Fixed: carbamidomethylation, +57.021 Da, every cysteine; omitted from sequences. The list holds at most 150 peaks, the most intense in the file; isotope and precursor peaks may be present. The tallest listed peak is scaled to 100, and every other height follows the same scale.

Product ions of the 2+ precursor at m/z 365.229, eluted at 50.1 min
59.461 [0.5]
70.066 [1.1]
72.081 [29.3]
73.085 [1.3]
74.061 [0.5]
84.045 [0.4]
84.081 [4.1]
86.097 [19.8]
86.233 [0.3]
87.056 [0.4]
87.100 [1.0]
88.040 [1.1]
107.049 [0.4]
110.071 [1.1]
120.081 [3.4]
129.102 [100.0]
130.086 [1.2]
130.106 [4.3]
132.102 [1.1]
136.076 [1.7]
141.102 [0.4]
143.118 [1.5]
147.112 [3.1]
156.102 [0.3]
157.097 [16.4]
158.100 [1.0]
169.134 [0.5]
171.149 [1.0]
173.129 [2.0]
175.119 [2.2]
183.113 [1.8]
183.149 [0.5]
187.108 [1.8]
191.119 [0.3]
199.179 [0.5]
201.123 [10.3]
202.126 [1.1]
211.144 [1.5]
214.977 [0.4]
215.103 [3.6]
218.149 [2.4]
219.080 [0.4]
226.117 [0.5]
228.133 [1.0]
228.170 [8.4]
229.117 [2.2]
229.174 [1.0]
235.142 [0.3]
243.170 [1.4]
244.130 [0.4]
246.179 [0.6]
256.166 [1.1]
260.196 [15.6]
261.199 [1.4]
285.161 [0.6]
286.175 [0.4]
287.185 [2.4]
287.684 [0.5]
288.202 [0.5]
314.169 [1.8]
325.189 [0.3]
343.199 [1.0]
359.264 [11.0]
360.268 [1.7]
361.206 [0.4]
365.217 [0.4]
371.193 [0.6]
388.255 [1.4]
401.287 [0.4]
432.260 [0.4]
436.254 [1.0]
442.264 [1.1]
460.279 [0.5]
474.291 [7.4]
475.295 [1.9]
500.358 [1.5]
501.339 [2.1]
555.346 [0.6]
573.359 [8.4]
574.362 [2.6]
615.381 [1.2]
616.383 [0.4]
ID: GVVDVKL
Confidence: almost certain
Bonds covered: 5 of 6
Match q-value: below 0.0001
Source protein: Uncharacterized protein (A0A7M7H122)
Protein positions: 229-235
Taxon: Nasonia vitripennis
Observed mass: 728.443 Da
Order not fixed by the main ion series: G1-V2
Peak annotations: y1 +L 132.102, y2 +K 260.196, y3 +V 359.264, y4 +D 474.291, y5 +V 573.359, y5²⁺ 287.185, b2 +GV 157.097, b3 +V 256.166, b4 +D 371.193, y2-NH3 243.170, y5-H2O 555.346, a2 129.102, a3 228.170, a4 343.199, internal-VD-CO 187.108, internal-VD 215.103, internal-VVD 314.169, internal-VDVK 442.264, immonium V 72.081, immonium K-NH3 84.081, immonium L/I 86.097, immonium D 88.040, immonium V iso1 73.085, immonium L/I iso1 87.100, a2 iso1 130.106, b2 iso1 158.100, a3 iso1 229.174, y2 iso1 261.199, y5²⁺ iso1 287.684, y3 iso1 360.268, y4 iso1 475.295, y5 iso1 574.362

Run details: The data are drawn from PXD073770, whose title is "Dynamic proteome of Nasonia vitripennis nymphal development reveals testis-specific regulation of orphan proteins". The sample analysed here came from Nasonia vitripennis. Proteins were digested with trypsin. Instrument used: Q Exactive HF.